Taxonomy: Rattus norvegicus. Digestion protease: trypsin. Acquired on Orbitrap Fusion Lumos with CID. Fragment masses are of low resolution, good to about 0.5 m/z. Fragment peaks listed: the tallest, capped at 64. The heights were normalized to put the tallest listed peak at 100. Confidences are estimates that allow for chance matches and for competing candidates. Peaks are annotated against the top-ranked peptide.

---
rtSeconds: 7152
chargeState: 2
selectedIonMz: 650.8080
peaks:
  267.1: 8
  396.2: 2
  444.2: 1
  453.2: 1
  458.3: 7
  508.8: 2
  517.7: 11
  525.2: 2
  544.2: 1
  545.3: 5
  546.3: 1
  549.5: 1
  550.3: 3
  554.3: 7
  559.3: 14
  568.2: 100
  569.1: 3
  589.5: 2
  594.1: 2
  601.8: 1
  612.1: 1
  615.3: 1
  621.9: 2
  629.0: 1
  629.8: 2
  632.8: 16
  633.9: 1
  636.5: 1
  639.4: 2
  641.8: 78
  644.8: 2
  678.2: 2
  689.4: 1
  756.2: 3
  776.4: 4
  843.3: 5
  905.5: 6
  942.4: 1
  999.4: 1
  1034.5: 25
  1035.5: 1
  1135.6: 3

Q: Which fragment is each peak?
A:
- y2, 267.1
- y3, 396.2
- y4, 525.2
- y7, 756.2
- y8, 843.3
- b2, 458.3
- b3, 545.3
- b5, 689.4
- b6, 776.4
- b7, 905.5
- b8, 1034.5
- b9, 1135.6
- precursor-H2O 2+, 641.8
- b3 M+1, 546.3
- b8 M+1, 1035.5

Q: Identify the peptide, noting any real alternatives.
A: [+229.1629]-EVSSGSEETF
Match confidence: confident

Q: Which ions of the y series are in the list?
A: y2, y3, y4, y7 and y8.

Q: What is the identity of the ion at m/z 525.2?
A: That's y4 at m/z 525.2, in other words the last 4 residues (EETF), charge 1+.

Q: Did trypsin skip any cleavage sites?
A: Count: 0.